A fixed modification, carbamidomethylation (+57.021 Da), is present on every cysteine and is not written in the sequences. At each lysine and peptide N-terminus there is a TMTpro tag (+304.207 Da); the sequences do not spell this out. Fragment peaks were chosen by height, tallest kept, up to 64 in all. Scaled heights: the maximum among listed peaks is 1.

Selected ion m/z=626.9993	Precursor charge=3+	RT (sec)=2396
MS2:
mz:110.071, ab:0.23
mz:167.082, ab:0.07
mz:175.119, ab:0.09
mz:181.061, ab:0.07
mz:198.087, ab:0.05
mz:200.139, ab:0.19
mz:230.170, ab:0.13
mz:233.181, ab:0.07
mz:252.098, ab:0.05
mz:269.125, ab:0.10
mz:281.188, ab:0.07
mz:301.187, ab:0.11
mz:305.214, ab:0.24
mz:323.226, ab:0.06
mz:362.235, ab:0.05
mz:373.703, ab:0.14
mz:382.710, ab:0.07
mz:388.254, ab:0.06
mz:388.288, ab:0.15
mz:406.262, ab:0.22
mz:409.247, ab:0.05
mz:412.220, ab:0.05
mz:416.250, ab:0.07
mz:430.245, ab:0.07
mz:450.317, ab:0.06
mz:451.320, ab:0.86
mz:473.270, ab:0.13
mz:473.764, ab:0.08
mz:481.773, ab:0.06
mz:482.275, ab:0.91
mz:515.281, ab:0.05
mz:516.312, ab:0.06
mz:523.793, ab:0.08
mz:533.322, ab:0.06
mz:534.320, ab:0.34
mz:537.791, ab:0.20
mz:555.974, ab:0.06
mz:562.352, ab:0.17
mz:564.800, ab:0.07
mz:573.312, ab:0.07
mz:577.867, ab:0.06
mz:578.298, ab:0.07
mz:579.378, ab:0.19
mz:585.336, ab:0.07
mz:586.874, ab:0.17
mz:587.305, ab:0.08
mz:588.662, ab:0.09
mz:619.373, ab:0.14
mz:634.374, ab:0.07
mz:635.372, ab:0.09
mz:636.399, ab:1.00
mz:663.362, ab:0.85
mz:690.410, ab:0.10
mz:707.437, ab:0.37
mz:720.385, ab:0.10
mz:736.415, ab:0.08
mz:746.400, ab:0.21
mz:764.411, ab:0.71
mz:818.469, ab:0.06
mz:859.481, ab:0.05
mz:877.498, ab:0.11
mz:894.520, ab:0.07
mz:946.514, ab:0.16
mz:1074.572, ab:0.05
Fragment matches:
tag ion	305.214
b1	406.262
y1	451.320
b2-H2O	516.312
b2	534.320
y2-NH3	562.352
y2	579.378
y3-NH3	619.373
a3	635.372
y3	636.399
b3	663.362
y4-NH3	690.410
y4	707.437
a4	736.415
b4-H2O	746.400
b4	764.411
y5-NH3	818.469
b5-H2O	859.481
b5	877.498
b6-H3PO4	946.514
b7-H3PO4	1074.572
Proposed sequence: TQETLS(ph)QAGQK - 0.98
Modified residues: phosphorylation on S6
Elemental formula: C64[13C]14H134N17[15N]4O29P
Calculated mass: 1877.9745 Da
Mass error: +0.8 ppm
Cleavages seen: 9 of 10
Source protein: Tumor protein D54 (TPD52L2, O43399)
Location: 129-139
Order taken from the database: S6-Q7

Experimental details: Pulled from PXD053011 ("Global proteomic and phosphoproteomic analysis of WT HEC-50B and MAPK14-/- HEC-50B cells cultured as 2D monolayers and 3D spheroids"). The specimen is from Homo sapiens. CSK lysis, reduction/alkylation, LysC/trypsin digestion, TMTpro 16plex labelling, pooling, high pH reversed-phase fractionation, Fe-NTA phosphopeptide enrichment; nanoLC on Aurora C18, 100 min gradient, Orbitrap Exploris 480 turboTMTpro, HCD. Conditions of this sample: strain: HEC-50B; material: cells; time: 12 days culture; extract: phosphopeptides (Fe-NTA enrichment); mixed conditions: wild type and MAPK14 knockout, 2D monolayer and 3D spheroid; fraction: 1. Enzyme used for proteolysis: trypsin. The spectra come from Orbitrap Exploris 480, and fragmentation was by HCD.